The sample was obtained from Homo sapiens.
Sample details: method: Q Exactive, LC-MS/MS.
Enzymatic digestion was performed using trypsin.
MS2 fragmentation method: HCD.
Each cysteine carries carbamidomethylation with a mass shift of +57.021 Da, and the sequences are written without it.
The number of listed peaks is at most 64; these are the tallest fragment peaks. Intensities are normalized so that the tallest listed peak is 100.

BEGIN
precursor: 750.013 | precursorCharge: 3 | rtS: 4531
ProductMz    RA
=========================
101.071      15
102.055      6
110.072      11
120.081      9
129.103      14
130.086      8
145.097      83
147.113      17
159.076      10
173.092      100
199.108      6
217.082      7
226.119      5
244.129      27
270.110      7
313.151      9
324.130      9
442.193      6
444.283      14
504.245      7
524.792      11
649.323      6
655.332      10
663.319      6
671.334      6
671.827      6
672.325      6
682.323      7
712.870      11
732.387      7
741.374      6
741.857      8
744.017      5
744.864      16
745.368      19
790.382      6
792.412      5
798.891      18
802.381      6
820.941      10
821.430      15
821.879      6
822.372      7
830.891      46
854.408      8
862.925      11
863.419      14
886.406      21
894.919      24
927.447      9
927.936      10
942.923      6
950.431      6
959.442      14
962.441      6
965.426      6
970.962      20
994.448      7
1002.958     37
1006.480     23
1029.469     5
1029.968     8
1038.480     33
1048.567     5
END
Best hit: TAASEQGDFYITGDRARM[+15.9949]DK (confidence 0.99)
Mods: oxidation on M18
Elemental formula: C93H146N28O35S
Intensity explained: 76%
Backbone bonds with an ion: 10 of 19
Taxon: Homo sapiens
Order not fixed by the main ion series: T1-A2, Y10-D14, R15-D19
Explained peaks:
m/z 147.11: y1+
m/z 792.41: y6+
m/z 671.33: y11++
m/z 744.86: y12++
m/z 802.38: y13++
m/z 830.89: y14++
m/z 894.92: y15++
m/z 959.44: y16++
m/z 1002.96: y17++
m/z 1038.48: y18++
m/z 173.09: b2+
m/z 244.13: b3+
m/z 129.10: y1-H2O+
m/z 130.09: y1-NH3+
m/z 712.87: y12-CH4SO++
m/z 798.89: y14-CH4SO++
m/z 821.88: y14-H2O++
m/z 822.37: y14-NH3++
m/z 862.93: y15-CH4SO++
m/z 886.41: y15-NH3++
m/z 927.45: y16-CH4SO++
m/z 950.43: y16-H2O++
m/z 970.96: y17-CH4SO++
m/z 994.45: y17-NH3++
m/z 1006.48: y18-CH4SO++
m/z 1029.47: y18-H2O++
m/z 1029.97: y18-NH3++
m/z 226.12: b3-H2O+
m/z 313.15: b4-H2O+
m/z 442.19: b5-H2O+
m/z 145.10: a2+
m/z 744.02: precursor-H2O+++
m/z 159.08: int. AS
m/z 217.08: int. SE
m/z 101.07: immonium Q
m/z 102.06: immonium E
m/z 120.08: immonium F
m/z 745.37: y12++ isotope